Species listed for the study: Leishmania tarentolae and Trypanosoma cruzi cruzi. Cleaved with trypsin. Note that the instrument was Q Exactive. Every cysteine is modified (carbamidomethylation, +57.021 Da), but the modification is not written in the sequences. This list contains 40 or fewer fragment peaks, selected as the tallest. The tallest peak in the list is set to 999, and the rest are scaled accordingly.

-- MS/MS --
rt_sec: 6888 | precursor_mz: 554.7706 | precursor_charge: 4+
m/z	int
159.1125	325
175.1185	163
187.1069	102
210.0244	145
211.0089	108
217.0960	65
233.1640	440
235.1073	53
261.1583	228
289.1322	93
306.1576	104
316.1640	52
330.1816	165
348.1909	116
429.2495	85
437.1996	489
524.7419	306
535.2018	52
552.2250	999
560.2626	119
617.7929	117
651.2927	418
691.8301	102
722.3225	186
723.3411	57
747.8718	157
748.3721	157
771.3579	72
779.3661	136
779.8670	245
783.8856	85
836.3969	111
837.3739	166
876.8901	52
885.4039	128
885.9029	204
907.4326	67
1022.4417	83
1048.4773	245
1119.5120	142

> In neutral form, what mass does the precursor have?
Taking the proton mass 1.00728 off the m/z and then multiplying by 4 gives 2215.053 Da.

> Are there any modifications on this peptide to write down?
No.

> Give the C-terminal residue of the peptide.
Residue: arginine (R).

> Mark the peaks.
y1 (175.1185); y2 (306.1576); y3 (437.1996); y4 (552.2250); y5 (651.2927); y6 (722.3225); y9 (1022.4417); y13++ (779.3661); y15++ (885.4039); b2 (261.1583); b3 (348.1909); b13++ (747.8718); y2-NH3 (289.1322); y4-NH3 (535.2018); y15-NH3++ (876.8901); b3-H2O (330.1816); b4-H2O (429.2495); a2 (233.1640); internal SV-CO (159.1125); internal SV (187.1069); internal FS-H2O (217.0960); internal FS (235.1073); internal PDHREI (748.3721); y13++ isotope (779.8670); y15++ isotope (885.9029)

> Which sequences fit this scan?
LFSVPDHREIGQDAVDMMR
Certainty: confident

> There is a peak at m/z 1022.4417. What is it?
m/z 1022.4417: y9, the last 9 residues (GQDAVDMMR), charge 1+.

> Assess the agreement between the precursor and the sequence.
Calculation gives m/z 554.7701, hence an error of +0.9 ppm.

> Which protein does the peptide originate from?
Large ribosomal subunit protein mL43 (C4B63_129g46, A0A2V2V6W7, Trypanosoma cruzi), residues 220 to 238 (other genes whose proteins hold it: 2).